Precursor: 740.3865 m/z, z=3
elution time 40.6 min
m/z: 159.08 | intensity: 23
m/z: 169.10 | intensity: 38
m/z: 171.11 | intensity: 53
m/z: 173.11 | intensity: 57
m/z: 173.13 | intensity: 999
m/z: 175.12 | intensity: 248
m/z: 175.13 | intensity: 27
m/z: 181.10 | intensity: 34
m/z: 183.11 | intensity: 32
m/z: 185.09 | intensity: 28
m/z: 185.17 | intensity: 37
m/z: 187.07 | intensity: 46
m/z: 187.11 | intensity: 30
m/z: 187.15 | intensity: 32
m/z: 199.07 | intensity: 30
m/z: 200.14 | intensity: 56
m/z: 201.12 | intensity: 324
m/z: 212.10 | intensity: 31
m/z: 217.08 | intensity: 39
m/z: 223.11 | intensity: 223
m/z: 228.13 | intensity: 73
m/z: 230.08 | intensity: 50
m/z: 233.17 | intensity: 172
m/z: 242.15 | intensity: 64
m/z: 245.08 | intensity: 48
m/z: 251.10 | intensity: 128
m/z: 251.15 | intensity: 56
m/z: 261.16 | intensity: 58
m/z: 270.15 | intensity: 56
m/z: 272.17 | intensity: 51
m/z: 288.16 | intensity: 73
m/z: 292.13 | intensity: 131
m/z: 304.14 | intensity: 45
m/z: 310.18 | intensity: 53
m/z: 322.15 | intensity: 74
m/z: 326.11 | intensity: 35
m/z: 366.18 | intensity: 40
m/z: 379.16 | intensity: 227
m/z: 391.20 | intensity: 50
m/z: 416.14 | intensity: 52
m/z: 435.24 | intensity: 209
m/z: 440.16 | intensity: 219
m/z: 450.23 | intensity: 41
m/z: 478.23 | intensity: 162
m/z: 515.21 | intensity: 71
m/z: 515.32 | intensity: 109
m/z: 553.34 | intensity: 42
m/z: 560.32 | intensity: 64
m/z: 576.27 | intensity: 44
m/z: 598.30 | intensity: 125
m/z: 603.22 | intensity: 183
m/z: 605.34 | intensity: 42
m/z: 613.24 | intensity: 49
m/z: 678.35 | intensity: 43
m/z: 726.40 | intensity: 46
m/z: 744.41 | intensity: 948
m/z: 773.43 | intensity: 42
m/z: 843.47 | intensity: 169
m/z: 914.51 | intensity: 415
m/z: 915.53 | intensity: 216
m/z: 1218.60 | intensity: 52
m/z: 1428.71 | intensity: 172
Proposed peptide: TVSYQVIGEDNVAVPSHLYK (90%)
Mods: none | Formula: C100H155N25O32 | Calculated mass: 2218.1270 Da | Bond coverage: 8 of 19 | Species: Mus musculus | Residues whose order the peaks leave open: T1-V2, Y4-I7, G8-V12, P15-S16, H17-L18, Y19-K20
Peak identities: a2 (173.13) | y6 (744.41) | y8 (914.51) | b2 (201.12) | internal SYQ (379.16) | internal SY-CO (223.11) | internal PSHL (435.24) | y13 (1428.71) | y7 (843.47) | internal VSYQ (478.23) | internal YQ (292.13) | internal SY (251.10) | internal PSHLY (598.30) | internal PSH (322.15) | internal QV (228.13) | b3 (288.16) | y4 (560.32) | internal HL (251.15) | b3-H2O (270.15) | internal QV-CO (200.14) | internal IG (171.11) | y2 (310.18) | internal GEDN (416.14) | internal DN (230.08) | internal YQV (391.20) | internal ED (245.08) | internal GE (187.07) | y6-H2O (726.40) | internal PSH-H2O (304.14) | b7-H2O (773.43) | internal ED-CO (217.08) | internal VS-H2O (169.10) | b2-H2O (183.11) | internal VS (187.11) | internal PS (185.09) | internal GE-CO (159.08)

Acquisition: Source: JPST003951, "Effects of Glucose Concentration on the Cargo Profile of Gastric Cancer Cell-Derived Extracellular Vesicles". The biological source of the sample is Mus musculus. Digestion: trypsin. Recorded on Q Exactive.